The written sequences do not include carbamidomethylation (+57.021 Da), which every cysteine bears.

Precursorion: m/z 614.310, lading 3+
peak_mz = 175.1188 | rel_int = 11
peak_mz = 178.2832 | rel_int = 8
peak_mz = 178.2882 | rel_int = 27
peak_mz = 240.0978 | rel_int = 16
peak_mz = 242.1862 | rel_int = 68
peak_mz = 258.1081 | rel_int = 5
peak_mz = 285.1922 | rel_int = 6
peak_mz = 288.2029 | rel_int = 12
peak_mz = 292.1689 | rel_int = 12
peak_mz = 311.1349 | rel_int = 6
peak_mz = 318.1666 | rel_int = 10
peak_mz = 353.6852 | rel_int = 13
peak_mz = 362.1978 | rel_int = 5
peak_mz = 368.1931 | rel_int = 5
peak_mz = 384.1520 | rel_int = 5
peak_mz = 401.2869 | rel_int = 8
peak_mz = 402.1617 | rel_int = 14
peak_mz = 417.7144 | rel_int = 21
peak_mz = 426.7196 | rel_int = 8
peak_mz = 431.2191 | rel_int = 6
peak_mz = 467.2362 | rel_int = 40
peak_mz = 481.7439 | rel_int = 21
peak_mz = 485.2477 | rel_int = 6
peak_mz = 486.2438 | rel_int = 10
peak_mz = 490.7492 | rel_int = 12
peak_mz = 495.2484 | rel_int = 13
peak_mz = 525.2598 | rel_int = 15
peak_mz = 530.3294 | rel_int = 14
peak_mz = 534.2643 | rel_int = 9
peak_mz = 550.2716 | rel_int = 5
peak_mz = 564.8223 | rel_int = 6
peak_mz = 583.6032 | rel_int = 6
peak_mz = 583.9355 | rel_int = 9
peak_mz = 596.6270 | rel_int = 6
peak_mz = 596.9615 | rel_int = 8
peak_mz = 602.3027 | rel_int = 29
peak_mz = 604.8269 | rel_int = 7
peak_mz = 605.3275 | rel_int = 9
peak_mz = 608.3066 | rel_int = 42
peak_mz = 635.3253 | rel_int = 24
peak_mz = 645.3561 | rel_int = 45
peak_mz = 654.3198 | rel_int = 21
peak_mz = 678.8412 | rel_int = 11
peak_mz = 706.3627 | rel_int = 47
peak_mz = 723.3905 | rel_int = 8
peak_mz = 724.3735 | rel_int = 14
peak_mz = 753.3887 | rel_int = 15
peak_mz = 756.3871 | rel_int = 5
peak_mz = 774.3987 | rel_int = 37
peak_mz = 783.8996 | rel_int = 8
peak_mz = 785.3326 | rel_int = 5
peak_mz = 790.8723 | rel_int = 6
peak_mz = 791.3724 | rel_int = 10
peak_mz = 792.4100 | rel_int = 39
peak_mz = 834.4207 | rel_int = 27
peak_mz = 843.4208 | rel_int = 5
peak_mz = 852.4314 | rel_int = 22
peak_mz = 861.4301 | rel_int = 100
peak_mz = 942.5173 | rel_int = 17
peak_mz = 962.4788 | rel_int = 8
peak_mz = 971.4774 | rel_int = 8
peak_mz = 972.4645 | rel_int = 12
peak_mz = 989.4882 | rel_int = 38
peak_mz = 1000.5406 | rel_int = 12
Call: EQARPAAQQSEDELLR - 0.99
Elemental formula: C75H125N25O29 | Theoretical neutral mass: 1839.9075 Da | Protein match: Uncharacterized GST-like protein YibF (yibF, P0ACA1) | Stretches of unproven order: E1-Q2, A3-R4, P5-A7
Annotation:
peak_mz = 175.1188 | rel_int = 11 | ann = y1
peak_mz = 178.2832 | rel_int = 8 | ann = unassigned
peak_mz = 178.2882 | rel_int = 27 | ann = unassigned
peak_mz = 240.0978 | rel_int = 16 | ann = b2-H2O
peak_mz = 242.1862 | rel_int = 68 | ann = unassigned
peak_mz = 258.1081 | rel_int = 5 | ann = b2
peak_mz = 285.1922 | rel_int = 6 | ann = unassigned
peak_mz = 288.2029 | rel_int = 12 | ann = y2
peak_mz = 292.1689 | rel_int = 12 | ann = unassigned
peak_mz = 311.1349 | rel_int = 6 | ann = b3-H2O
peak_mz = 318.1666 | rel_int = 10 | ann = b6-H2O++
peak_mz = 353.6852 | rel_int = 13 | ann = b7-H2O++
peak_mz = 362.1978 | rel_int = 5 | ann = unassigned
peak_mz = 368.1931 | rel_int = 5 | ann = int. PAAQ
peak_mz = 384.1520 | rel_int = 5 | ann = unassigned
peak_mz = 401.2869 | rel_int = 8 | ann = y3
peak_mz = 402.1617 | rel_int = 14 | ann = unassigned
peak_mz = 417.7144 | rel_int = 21 | ann = b8-H2O++
peak_mz = 426.7196 | rel_int = 8 | ann = b8++
peak_mz = 431.2191 | rel_int = 6 | ann = y7++
peak_mz = 467.2362 | rel_int = 40 | ann = b4-H2O
peak_mz = 481.7439 | rel_int = 21 | ann = b9-H2O++
peak_mz = 485.2477 | rel_int = 6 | ann = b4
peak_mz = 486.2438 | rel_int = 10 | ann = y8-H2O++
peak_mz = 490.7492 | rel_int = 12 | ann = b9++
peak_mz = 495.2484 | rel_int = 13 | ann = y8++
peak_mz = 525.2598 | rel_int = 15 | ann = b10-H2O++
peak_mz = 530.3294 | rel_int = 14 | ann = y4
peak_mz = 534.2643 | rel_int = 9 | ann = b10++
peak_mz = 550.2716 | rel_int = 5 | ann = y9-H2O++
peak_mz = 564.8223 | rel_int = 6 | ann = unassigned
peak_mz = 583.6032 | rel_int = 6 | ann = unassigned
peak_mz = 583.9355 | rel_int = 9 | ann = unassigned
peak_mz = 596.6270 | rel_int = 6 | ann = unassigned
peak_mz = 596.9615 | rel_int = 8 | ann = unassigned
peak_mz = 602.3027 | rel_int = 29 | ann = unassigned
peak_mz = 604.8269 | rel_int = 7 | ann = unassigned
peak_mz = 605.3275 | rel_int = 9 | ann = unassigned
peak_mz = 608.3066 | rel_int = 42 | ann = prec-H2O+++
peak_mz = 635.3253 | rel_int = 24 | ann = b6-H2O
peak_mz = 645.3561 | rel_int = 45 | ann = y5
peak_mz = 654.3198 | rel_int = 21 | ann = unassigned
peak_mz = 678.8412 | rel_int = 11 | ann = y12++
peak_mz = 706.3627 | rel_int = 47 | ann = b7-H2O
peak_mz = 723.3905 | rel_int = 8 | ann = unassigned
peak_mz = 724.3735 | rel_int = 14 | ann = b7
peak_mz = 753.3887 | rel_int = 15 | ann = unassigned
peak_mz = 756.3871 | rel_int = 5 | ann = y6-H2O
peak_mz = 774.3987 | rel_int = 37 | ann = y6
peak_mz = 783.8996 | rel_int = 8 | ann = y14-NH3++
peak_mz = 785.3326 | rel_int = 5 | ann = unassigned
peak_mz = 790.8723 | rel_int = 6 | ann = unassigned
peak_mz = 791.3724 | rel_int = 10 | ann = unassigned
peak_mz = 792.4100 | rel_int = 39 | ann = y14++
peak_mz = 834.4207 | rel_int = 27 | ann = b8-H2O
peak_mz = 843.4208 | rel_int = 5 | ann = y7-H2O
peak_mz = 852.4314 | rel_int = 22 | ann = b8
peak_mz = 861.4301 | rel_int = 100 | ann = y7
peak_mz = 942.5173 | rel_int = 17 | ann = unassigned
peak_mz = 962.4788 | rel_int = 8 | ann = b9-H2O
peak_mz = 971.4774 | rel_int = 8 | ann = y8-H2O
peak_mz = 972.4645 | rel_int = 12 | ann = y8-NH3
peak_mz = 989.4882 | rel_int = 38 | ann = y8
peak_mz = 1000.5406 | rel_int = 12 | ann = unassigned

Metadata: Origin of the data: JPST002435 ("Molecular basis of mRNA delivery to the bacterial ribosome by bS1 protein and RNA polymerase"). The origin of the sample is Escherichia coli. Experimental condition: fraction: peptide SEC fraction 11. The digest was prepared with trypsin. Acquisition was done on Orbitrap Fusion Lumos.